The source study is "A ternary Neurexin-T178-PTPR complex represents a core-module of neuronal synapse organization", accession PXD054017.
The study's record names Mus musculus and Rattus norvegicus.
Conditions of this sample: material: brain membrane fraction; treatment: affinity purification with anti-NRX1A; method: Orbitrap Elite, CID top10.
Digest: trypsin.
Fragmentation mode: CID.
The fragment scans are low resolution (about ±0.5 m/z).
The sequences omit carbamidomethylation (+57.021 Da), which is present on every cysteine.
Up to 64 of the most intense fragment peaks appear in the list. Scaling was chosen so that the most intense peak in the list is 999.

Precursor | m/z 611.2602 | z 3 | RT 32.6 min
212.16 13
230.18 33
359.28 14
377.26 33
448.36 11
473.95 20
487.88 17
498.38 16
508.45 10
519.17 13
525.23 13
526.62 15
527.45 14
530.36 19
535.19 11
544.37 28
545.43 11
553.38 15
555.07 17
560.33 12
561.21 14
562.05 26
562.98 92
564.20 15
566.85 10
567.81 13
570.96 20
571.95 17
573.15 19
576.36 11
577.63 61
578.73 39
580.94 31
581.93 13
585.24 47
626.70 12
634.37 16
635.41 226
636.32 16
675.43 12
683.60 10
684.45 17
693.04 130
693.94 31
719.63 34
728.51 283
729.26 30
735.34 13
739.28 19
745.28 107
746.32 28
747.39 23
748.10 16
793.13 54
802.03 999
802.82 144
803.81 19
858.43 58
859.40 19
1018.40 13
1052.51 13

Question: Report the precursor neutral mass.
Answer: Using (m/z − 1.00728) × 3, the mass is 1830.759 Da.

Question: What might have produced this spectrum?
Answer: TKFADGCGHLCSYCR [0.99]

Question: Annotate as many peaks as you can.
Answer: [(802.03, "y13(2+)"), (728.51, "y12(2+)"), (635.41, "y10(2+)"), (693.04, "y11(2+)"), (745.28, "y5"), (577.63, "y14(3+)"), (858.43, "y6"), (585.24, "y4"), (377.26, "b3"), (230.18, "b2"), (544.37, "b10(2+)"), (746.32, "y5 iso1"), (859.40, "y6 iso1")]